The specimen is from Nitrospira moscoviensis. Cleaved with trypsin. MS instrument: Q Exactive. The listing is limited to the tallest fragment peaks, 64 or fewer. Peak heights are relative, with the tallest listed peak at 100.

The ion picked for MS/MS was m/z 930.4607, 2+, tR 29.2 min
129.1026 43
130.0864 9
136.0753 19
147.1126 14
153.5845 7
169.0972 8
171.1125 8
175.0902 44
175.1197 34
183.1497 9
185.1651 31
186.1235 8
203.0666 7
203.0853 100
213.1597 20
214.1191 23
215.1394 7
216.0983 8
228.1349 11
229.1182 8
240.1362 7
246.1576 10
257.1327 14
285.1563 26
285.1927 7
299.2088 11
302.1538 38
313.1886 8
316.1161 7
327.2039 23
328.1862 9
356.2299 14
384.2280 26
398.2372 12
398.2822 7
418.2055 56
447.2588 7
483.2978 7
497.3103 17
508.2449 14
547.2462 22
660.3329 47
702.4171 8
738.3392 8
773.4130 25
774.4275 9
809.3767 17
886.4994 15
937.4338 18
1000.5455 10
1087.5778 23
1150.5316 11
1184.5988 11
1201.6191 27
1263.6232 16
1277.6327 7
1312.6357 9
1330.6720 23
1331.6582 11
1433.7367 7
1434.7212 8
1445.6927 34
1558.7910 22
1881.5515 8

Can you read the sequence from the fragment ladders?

The precursor m/z of 930.4607 at charge 2+ translates to a neutral mass of 1858.907 Da.

From a start of water plus a proton (19.018), the y ions read from the C-terminal end:
y1 175.1197: +156.1019 = R
y? 418.2055: +243.0858 = a gap that fits D + Q, or E + N, or G + W (order open)
y? 547.2462: +129.0407 = E
y? 660.3329: +113.0867 = L/I
y? 773.4130: +113.0801 = L/I
y? 886.4994: +113.0864 = L/I
y? 1000.5455: +114.0461 = N
y? 1087.5778: +87.0323 = S
y? 1201.6191: +114.0413 = N
y? 1330.6720: +129.0529 = E
y? 1445.6927: +115.0207 = D
From the last y ion up to MH+: 414.22 = unidentified residues

The b ladder begins at 1.007 (a proton) and is read from the N-terminus:
b2 203.0853: +202.0780 = a gap that fits A + M, or C + V, or D + S, or T + T (order open)
b3 302.1538: +99.0685 = V

Between the cleavages of b 302.1538 and y 1445.6927, by the precursor mass: 113.07 = L/I

Result: {202.0780}VLDENSNLLLE{243.0858}R, incomplete where a mass is shown. I and L are not distinguished.

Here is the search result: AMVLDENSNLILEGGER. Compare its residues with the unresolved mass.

AM accounts for the 202.0780 gap (calc. 202.078).
GGE accounts for the 243.0858 gap (calc. 243.086).
Its calculated mass is 1858.909 Da, and the precursor gives 1858.907.

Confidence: 99%
Fragment assignments: b2 = 203.0853; y4 = 418.2055; y6 = 660.3329; a2 = 175.0902; b3 = 302.1538; y13 = 1445.6927; y1 = 175.1197; y11 = 1201.6191; y7 = 773.4130; y10 = 1087.5778; y12 = 1330.6720; y5 = 547.2462; y8 = 886.4994; int. NL = 228.1349; y11-NH3 = 1184.5988; y9 = 1000.5455; int. VLD = 328.1862; int. LD = 229.1182
Looks chimeric with: IVGGVAVINVGAATETEMK, charge 2, m/z 930.00; its peaks: y1 = 147.1126; b2 = 213.1597; b4 = 327.2039; b6 = 497.3103; y4 = 508.2449; y6 = 738.3392; y7 = 809.3767; y9 = 937.4338; y12 = 1263.6232; y14 = 1433.7367